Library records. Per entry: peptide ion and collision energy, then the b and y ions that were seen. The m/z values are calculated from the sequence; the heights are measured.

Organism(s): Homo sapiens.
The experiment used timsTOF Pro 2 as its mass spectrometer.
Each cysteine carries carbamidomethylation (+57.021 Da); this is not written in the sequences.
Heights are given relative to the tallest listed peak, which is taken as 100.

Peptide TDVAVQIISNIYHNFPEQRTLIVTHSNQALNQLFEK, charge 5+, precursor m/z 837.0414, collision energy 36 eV
1) mz 217.082 abund 54.1 (b2)
2) mz 276.155 abund 53.5 (y2)
3) mz 316.150 abund 67.0 (b3)
4) mz 387.187 abund 55.3 (b4)
5) mz 423.224 abund 83.0 (y3)
6) mz 486.256 abund 100.0 (b5)
7) mz 614.314 abund 32.9 (b6)
8) mz 727.398 abund 45.9 (b7)
9) mz 765.389 abund 71.2 (y13++)
10) mz 778.409 abund 39.4 (y6)
11) mz 891.493 abund 66.5 (y7)
12) mz 927.515 abund 36.5 (b9)
13) mz 962.531 abund 38.8 (y8)
14) mz 1035.518 abund 47.7 (b18++)
15) mz 1113.569 abund 51.8 (b19++)
16) mz 1204.632 abund 26.5 (y10)
17) mz 1291.664 abund 15.9 (y11)

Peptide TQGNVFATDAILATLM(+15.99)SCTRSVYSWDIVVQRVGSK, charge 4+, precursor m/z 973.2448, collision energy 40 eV
1) mz 287.135 abund 100.0 (b3)
2) mz 401.178 abund 62.4 (b4)
3) mz 493.311 abund 55.6 (y9++)
4) mz 500.246 abund 66.8 (b5)
5) mz 647.315 abund 54.0 (b6)
6) mz 718.352 abund 27.0 (b7)
7) mz 773.463 abund 36.5 (y7)
8) mz 934.427 abund 45.5 (b9)
9) mz 985.615 abund 18.5 (y9)
10) mz 1070.552 abund 49.4 (y18++)
11) mz 1100.642 abund 20.2 (y10)
12) mz 1118.548 abund 29.2 (b11)
13) mz 1294.652 abund 30.9 (y22++)
14) mz 1302.669 abund 19.1 (b13)
15) mz 1330.170 abund 46.1 (y23++)
16) mz 1373.754 abund 5.1 (y12)
17) mz 1443.254 abund 41.6 (y25++)

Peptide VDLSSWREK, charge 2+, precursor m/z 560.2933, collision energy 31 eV
1) mz 215.103 abund 6.8 (b2)
2) mz 276.155 abund 41.9 (y2)
3) mz 328.187 abund 52.3 (b3)
4) mz 415.219 abund 3.0 (b4)
5) mz 432.257 abund 18.2 (y3)
6) mz 618.336 abund 59.1 (y4)
7) mz 688.330 abund 20.9 (b6)
8) mz 705.368 abund 100.0 (y5)
9) mz 792.400 abund 89.8 (y6)
10) mz 844.431 abund 21.6 (b7)
11) mz 905.484 abund 48.3 (y7)
12) mz 973.474 abund 23.3 (b8)
13) mz 1020.511 abund 59.1 (y8)

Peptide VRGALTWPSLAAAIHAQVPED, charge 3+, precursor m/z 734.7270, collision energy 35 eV
1) mz 263.087 abund 26.5 (y2)
2) mz 360.140 abund 83.5 (y3)
3) mz 392.727 abund 41.4 (b7++)
4) mz 459.209 abund 43.0 (y4)
5) mz 541.311 abund 31.7 (b10++)
6) mz 576.830 abund 41.4 (b11++)
7) mz 598.367 abund 26.9 (b6)
8) mz 709.867 abund 36.6 (y14++)
9) mz 772.938 abund 32.7 (b15++)
10) mz 784.446 abund 24.0 (b7)
11) mz 808.457 abund 31.7 (b16++)
12) mz 872.486 abund 100.0 (b17++)
13) mz 908.447 abund 18.8 (y8)
14) mz 922.021 abund 58.6 (b18++)
15) mz 968.531 abund 33.3 (b9)
16) mz 979.484 abund 31.1 (y9)
17) mz 1050.521 abund 17.5 (y10)
18) mz 1081.615 abund 7.8 (b10)
19) mz 1121.559 abund 23.6 (y11)
20) mz 1234.643 abund 22.3 (y12)
21) mz 1407.811 abund 18.1 (b14)

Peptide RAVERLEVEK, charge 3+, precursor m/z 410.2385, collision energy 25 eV
1) mz 306.682 abund 27.1 (b5++)
2) mz 363.224 abund 7.1 (b6++)
3) mz 427.746 abund 100.0 (b7++)
4) mz 456.257 abund 10.8 (b4)
5) mz 477.280 abund 69.4 (b8++)
6) mz 504.266 abund 23.8 (y4)
7) mz 541.801 abund 43.8 (b9++)
8) mz 617.350 abund 16.3 (y5)
9) mz 773.452 abund 19.8 (y6)
10) mz 902.494 abund 10.4 (y7)

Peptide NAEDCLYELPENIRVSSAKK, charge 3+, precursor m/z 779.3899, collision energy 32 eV
1) mz 315.130 abund 39.7 (b3)
2) mz 430.157 abund 32.1 (b4)
3) mz 520.309 abund 20.7 (y5)
4) mz 590.188 abund 35.9 (b5)
5) mz 614.854 abund 49.8 (y11++)
6) mz 671.396 abund 67.1 (y12++)
7) mz 703.272 abund 34.6 (b6)
8) mz 735.917 abund 60.4 (y13++)
9) mz 817.449 abund 43.9 (y14++)
10) mz 866.335 abund 19.0 (b7)
11) mz 873.991 abund 37.5 (y15++)
12) mz 954.006 abund 13.1 (y16++)
13) mz 995.378 abund 40.1 (b8)
14) mz 1002.605 abund 26.2 (y9)
15) mz 1011.520 abund 62.5 (y17++)
16) mz 1031.481 abund 3.8 (b18++)
17) mz 1076.041 abund 100.0 (y18++)
18) mz 1108.462 abund 28.7 (b9)
19) mz 1111.560 abund 29.1 (y19++)
20) mz 1228.701 abund 24.0 (y11)
21) mz 1341.785 abund 20.7 (y12)

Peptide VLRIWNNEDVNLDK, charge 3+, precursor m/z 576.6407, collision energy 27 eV
1) mz 262.140 abund 75.3 (y2)
2) mz 369.261 abund 56.9 (b3)
3) mz 375.224 abund 27.8 (y3)
4) mz 391.737 abund 44.8 (b6++)
5) mz 448.759 abund 12.6 (b7++)
6) mz 473.727 abund 100.0 (y8++)
7) mz 482.345 abund 28.7 (b4)
8) mz 489.267 abund 73.5 (y4)
9) mz 513.280 abund 25.1 (b8++)
10) mz 530.749 abund 36.3 (y9++)
11) mz 588.335 abund 48.9 (y5)
12) mz 668.424 abund 31.8 (b5)
13) mz 703.362 abund 52.5 (y6)
14) mz 758.381 abund 51.6 (y12++)
15) mz 782.467 abund 30.9 (b6)
16) mz 814.923 abund 47.5 (y13++)
17) mz 832.405 abund 45.3 (y7)
18) mz 896.510 abund 60.5 (b7)
19) mz 946.448 abund 36.3 (y8)
20) mz 1060.491 abund 21.1 (y9)
21) mz 1140.580 abund 38.6 (b9)

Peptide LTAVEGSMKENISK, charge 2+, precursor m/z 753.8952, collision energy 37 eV
1) mz 286.176 abund 55.9 (b3)
2) mz 347.229 abund 48.7 (y3)
3) mz 514.287 abund 40.6 (b5)
4) mz 571.309 abund 49.2 (b6)
5) mz 590.314 abund 18.3 (y5)
6) mz 718.409 abund 31.5 (y6)
7) mz 849.450 abund 43.7 (y7)
8) mz 936.482 abund 36.0 (y8)
9) mz 993.503 abund 33.0 (y9)
10) mz 1046.519 abund 33.5 (b10)
11) mz 1122.546 abund 100.0 (y10)
12) mz 1160.562 abund 38.1 (b11)
13) mz 1221.614 abund 15.2 (y11)
14) mz 1273.646 abund 36.0 (b12)
15) mz 1292.651 abund 49.8 (y12)

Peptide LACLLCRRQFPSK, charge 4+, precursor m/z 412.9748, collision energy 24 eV
1) mz 478.266 abund 28.9 (y4)
2) mz 539.782 abund 83.4 (y8++)
3) mz 596.324 abund 52.1 (y9++)
4) mz 652.866 abund 80.6 (y10++)
5) mz 659.847 abund 100.0 (b10++)
6) mz 732.882 abund 33.6 (y11++)

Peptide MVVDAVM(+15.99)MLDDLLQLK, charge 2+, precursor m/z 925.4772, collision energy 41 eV
1) mz 260.197 abund 55.4 (y2)
2) mz 501.340 abund 46.4 (y4)
3) mz 516.249 abund 100.0 (b5)
4) mz 615.317 abund 21.4 (b6)
5) mz 729.451 abund 60.7 (y6)
6) mz 844.477 abund 46.4 (y7)
7) mz 957.562 abund 31.2 (y8)
8) mz 1121.504 abund 32.2 (b10)
9) mz 1235.637 abund 19.6 (y10)
10) mz 1334.706 abund 24.1 (y11)
11) mz 1520.770 abund 35.7 (y13)

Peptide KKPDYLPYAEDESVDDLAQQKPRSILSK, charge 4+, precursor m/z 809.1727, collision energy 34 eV
1) mz 257.197 abund 66.3 (b2)
2) mz 354.250 abund 66.3 (b3)
3) mz 421.742 abund 79.9 (b7++)
4) mz 503.274 abund 31.4 (b8++)
5) mz 538.792 abund 35.5 (b9++)
6) mz 592.859 abund 98.8 (y10++)
7) mz 603.314 abund 76.3 (b10++)
8) mz 632.340 abund 41.4 (b5)
9) mz 684.920 abund 56.8 (y12++)
10) mz 703.446 abund 52.1 (y6)
11) mz 725.348 abund 82.2 (b12++)
12) mz 745.424 abund 74.6 (b6)
13) mz 768.865 abund 56.2 (b13++)
14) mz 799.947 abund 34.3 (y14++)
15) mz 800.499 abund 32.5 (y7)
16) mz 818.399 abund 72.8 (b14++)
17) mz 849.481 abund 34.9 (y15++)
18) mz 875.912 abund 81.1 (b15++)
19) mz 892.997 abund 100.0 (y16++)
20) mz 957.518 abund 49.1 (y17++)
21) mz 1005.540 abund 26.6 (b8)
22) mz 1015.032 abund 46.8 (y18++)
23) mz 1025.486 abund 59.2 (b18++)
24) mz 1076.578 abund 5.3 (b9)
25) mz 1079.553 abund 93.5 (y19++)
26) mz 1115.072 abund 52.7 (y20++)
27) mz 1245.130 abund 58.6 (y22++)
28) mz 1320.647 abund 39.1 (b11)
29) mz 1440.717 abund 30.2 (y25++)
30) mz 1483.859 abund 26.0 (y13)